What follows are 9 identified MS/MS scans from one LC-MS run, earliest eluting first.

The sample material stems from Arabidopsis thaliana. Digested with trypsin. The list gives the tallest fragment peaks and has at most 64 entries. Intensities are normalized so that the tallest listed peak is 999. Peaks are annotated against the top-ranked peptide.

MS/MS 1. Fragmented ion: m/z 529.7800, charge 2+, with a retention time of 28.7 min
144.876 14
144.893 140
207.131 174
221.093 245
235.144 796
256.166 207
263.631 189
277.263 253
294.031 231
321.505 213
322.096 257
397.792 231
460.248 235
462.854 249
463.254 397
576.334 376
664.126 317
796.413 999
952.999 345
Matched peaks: y4 at 463.25; y5 +L at 576.33; y7 +GY at 796.41; a2 at 235.14; YG internal at 221.09
Sequence: VYGYLTNTK
Confidence in the match: 90%
Formula: C49H75N11O15
Monoisotopic mass: 1057.5444 Da
Explained intensity: 48%
Bonds covered: 3 of 8

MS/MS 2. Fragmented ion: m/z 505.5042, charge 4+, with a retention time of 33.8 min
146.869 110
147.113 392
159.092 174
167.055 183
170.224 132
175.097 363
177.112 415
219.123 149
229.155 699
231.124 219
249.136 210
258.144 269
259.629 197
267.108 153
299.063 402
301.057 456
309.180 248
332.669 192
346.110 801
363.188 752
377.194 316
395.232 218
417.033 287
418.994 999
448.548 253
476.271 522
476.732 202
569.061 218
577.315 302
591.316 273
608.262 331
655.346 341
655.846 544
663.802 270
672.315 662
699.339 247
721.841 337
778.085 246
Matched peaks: y1 +K at 147.11; y3 +SE at 363.19; y4 +L at 476.27; y5 +T at 577.32; y10(2+) at 591.32; y11(2+) +Q at 655.35; b10(2+) at 672.32; b10(3+) at 448.55; b11(2+) +V at 721.84; y2-H2O at 258.14; b2-NH3 at 249.14; b3-H2O at 377.19; b10-NH3(2+) at 663.80; imm(W) at 159.09; y11(2+) M+1 at 655.85
Sequence: KHEWEQYREGVTLSEK
Confidence in the match: 90%
Formula: C89H135N25O29
Monoisotopic mass: 2017.9858 Da
Explained intensity: 43%
Bonds covered: 7 of 15

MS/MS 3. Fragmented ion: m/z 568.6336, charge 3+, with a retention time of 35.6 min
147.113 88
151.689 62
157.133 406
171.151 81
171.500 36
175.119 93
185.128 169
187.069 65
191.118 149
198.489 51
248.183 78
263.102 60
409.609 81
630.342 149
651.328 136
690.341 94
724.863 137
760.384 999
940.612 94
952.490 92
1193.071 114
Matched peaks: y1 +K at 147.11; y5 at 630.34; y11(2+) at 651.33; y12(2+) +F at 724.86; b2 +AI at 185.13; b7 at 760.38; a2 at 157.13; FD internal at 263.10
Sequence: AIAFDEIDKAPEEKK
Confidence in the match: 90%
Formula: C76H122N18O26
Monoisotopic mass: 1702.8778 Da
Explained intensity: 66%
Bonds covered: 6 of 14

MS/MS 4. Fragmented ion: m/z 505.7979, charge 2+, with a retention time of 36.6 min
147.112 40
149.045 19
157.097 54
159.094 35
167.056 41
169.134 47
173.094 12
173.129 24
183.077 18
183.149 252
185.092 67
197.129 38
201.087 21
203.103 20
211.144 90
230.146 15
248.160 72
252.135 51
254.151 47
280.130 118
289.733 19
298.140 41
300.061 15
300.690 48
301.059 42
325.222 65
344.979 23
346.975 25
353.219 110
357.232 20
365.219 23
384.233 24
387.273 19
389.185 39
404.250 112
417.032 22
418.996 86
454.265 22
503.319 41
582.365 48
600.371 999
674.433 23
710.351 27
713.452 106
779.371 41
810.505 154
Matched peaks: y1 +K at 147.11; y2 +T at 248.16; y4 +GV at 404.25; y5 +V at 503.32; y6 +P at 600.37; y6(2+) at 300.69; y7 +I at 713.45; y7(2+) at 357.23; y8 +P at 810.51; b2 +(ac)-AS at 201.09; b3 +P at 298.14; y2-H2O at 230.15; y6-H2O at 582.37; b2-H2O at 183.08; b3-H2O at 280.13; a2 at 173.09; VG internal at 157.10; PV-CO internal at 169.13; PI-CO internal at 183.15; SP internal at 185.09; PV internal at 197.13; PI internal at 211.14; PVG internal at 254.15; PVGV internal at 353.22; PVGVT internal at 454.27
Sequence: (ac)-ASPIPVGVTK
Confidence in the match: 99%
Formula: C46H79N11O14
Monoisotopic mass: 1009.5808 Da
Explained intensity: 79%
Bonds covered: 7 of 9
Organism: Arabidopsis thaliana

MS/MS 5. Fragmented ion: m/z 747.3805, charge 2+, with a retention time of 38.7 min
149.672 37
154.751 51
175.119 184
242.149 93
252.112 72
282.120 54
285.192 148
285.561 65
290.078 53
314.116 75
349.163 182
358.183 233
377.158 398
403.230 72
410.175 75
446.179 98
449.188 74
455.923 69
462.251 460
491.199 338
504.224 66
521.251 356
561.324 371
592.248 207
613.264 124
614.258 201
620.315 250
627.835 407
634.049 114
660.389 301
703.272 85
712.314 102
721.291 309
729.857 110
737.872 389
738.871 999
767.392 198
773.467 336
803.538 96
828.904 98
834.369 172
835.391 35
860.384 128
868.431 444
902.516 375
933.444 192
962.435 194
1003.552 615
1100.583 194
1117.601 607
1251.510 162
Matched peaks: y1 +R at 175.12; y4 +GMV at 462.25; y5 +V at 561.32; y6 +V at 660.39; y7 +L at 773.47; y8 +E at 902.52; y9 +T at 1003.55; y10 +N at 1117.60; y11(2+) +H at 627.84; b3 +(pyro)-QQH at 377.16; b4 +N at 491.20; b5 +T at 592.25; b6 +E at 721.29; b7 +L at 834.37; b8 +V at 933.44; y10-NH3 at 1100.58; b6-H2O at 703.27; a3 at 349.16; prec-NH3(2+) at 738.87; HN internal at 252.11
Sequence: (pyro)-QQHNTELVVGMVR
Confidence in the match: 99%
Formula: C63H104N20O20S
Monoisotopic mass: 1492.7456 Da
Explained intensity: 61%
Bonds covered: 9 of 12
Organism: Arabidopsis thaliana

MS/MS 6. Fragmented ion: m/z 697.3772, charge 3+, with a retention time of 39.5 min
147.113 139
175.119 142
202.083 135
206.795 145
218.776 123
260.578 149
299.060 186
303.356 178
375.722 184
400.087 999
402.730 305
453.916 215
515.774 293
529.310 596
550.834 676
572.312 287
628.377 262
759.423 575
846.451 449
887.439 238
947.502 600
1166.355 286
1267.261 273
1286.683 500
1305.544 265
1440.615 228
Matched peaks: y1 +R at 175.12; y5 at 529.31; y6 +V at 628.38; y7 +M at 759.42; y8 +S at 846.45; y9 +T at 947.50; y12 +PEL at 1286.68; b7(2+) at 402.73; b9(2+) +PE at 515.77; b10(2+) +L at 572.31
Sequence: RPLAQHTPELTSMVPASVR
Confidence in the match: 90%
Formula: C90H152N28O27S
Monoisotopic mass: 2089.1102 Da
Explained intensity: 48%
Bonds covered: 8 of 18

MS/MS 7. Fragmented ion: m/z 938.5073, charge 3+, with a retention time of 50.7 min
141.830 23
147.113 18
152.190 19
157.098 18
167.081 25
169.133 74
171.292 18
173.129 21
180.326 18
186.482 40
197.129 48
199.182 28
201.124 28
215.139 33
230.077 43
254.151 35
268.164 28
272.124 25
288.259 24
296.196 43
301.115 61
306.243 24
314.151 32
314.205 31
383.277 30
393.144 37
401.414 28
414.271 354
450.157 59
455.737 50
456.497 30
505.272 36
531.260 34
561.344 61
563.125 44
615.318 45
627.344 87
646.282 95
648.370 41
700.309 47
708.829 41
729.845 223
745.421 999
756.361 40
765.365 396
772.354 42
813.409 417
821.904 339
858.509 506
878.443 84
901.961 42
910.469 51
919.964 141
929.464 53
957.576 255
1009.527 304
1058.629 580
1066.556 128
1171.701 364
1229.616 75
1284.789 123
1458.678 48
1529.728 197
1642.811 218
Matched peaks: y1 +K at 147.11; y4 +PGI at 414.27; y5 +F at 561.34; y6 +S at 648.37; y7 +P at 745.42; y8 +L at 858.51; y9 +V at 957.58; y10 +T at 1058.63; y11 +I at 1171.70; y12 +L at 1284.79; b3 +ILR at 383.28; b5 +ED at 627.34; b7 +GE at 813.41; b8 +P at 910.47; b8(2+) at 455.74; b9 +V at 1009.53; b9(2+) at 505.27; b10 +G at 1066.56; b11 +Y at 1229.62; b11(2+) at 615.32; b13 +ND at 1458.68; b13(2+) at 729.85; b14 +A at 1529.73; b14(2+) at 765.37; b15 +L at 1642.81; b15(2+) at 821.90; b16(2+) +I at 878.44; b14-H2O(2+) at 756.36; b17-H2O(2+) at 919.96; a2 at 199.18; VG internal at 157.10; PV-CO internal at 169.13; TV-CO internal at 173.13; PV internal at 197.13; TV internal at 201.12; IT internal at 215.14; ND internal at 230.08; PVG internal at 254.15; PGI internal at 268.16; ITV-H2O internal at 296.20; NDA internal at 301.12; ITV internal at 314.21; PVGYND internal at 646.28
Sequence: ILREDGEPVGYNDALITVLPSFPGIK
Confidence in the match: 99%
Formula: C129H205N31O39
Monoisotopic mass: 2812.5011 Da
Explained intensity: 91%
Bonds covered: 18 of 25

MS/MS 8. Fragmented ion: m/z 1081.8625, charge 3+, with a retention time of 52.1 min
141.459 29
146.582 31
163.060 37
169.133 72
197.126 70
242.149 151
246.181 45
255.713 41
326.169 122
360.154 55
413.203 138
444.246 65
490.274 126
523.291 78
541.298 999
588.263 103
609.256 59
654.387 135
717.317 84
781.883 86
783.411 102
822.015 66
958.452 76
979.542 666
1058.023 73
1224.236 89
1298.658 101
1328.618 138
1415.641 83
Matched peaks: y4 at 444.25; y5 +P at 541.30; y6 +L at 654.39; y7 +E at 783.41; y9 +PV at 979.54; y9(2+) at 490.27; b2 +IQ at 242.15; b8 at 958.45; b11 +LQE at 1328.62; b12 +S at 1415.64; y5-H2O at 523.29; PV-CO internal at 169.13; PV internal at 197.13; PVE internal at 326.17; PFD internal at 360.15; PFDID internal at 588.26
Sequence: IQPFDIDELQESFQLNDMTPVELPPAEK
Confidence in the match: 90%
Formula: C145H223N33O49S
Monoisotopic mass: 3242.5693 Da
Explained intensity: 78%
Bonds covered: 9 of 27
Organism: Arabidopsis thaliana

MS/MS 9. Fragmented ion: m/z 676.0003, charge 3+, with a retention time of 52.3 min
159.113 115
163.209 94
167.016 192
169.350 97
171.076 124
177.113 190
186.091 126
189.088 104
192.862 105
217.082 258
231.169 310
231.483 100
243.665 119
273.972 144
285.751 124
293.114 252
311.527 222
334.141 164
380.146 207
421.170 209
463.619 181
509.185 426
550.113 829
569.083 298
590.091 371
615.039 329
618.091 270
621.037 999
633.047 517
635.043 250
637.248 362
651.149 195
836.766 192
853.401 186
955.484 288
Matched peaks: y2 +VI at 231.17; b2 +TD at 217.08; b3 +Y at 380.15; b4 +E at 509.19; b5 +Q at 637.25; a2 at 189.09
Sequence: TDYEQVSDDIKELATSVI
Confidence in the match: 90%
Formula: C87H140N20O35
Monoisotopic mass: 2024.9790 Da
Explained intensity: 19%
Bonds covered: 5 of 17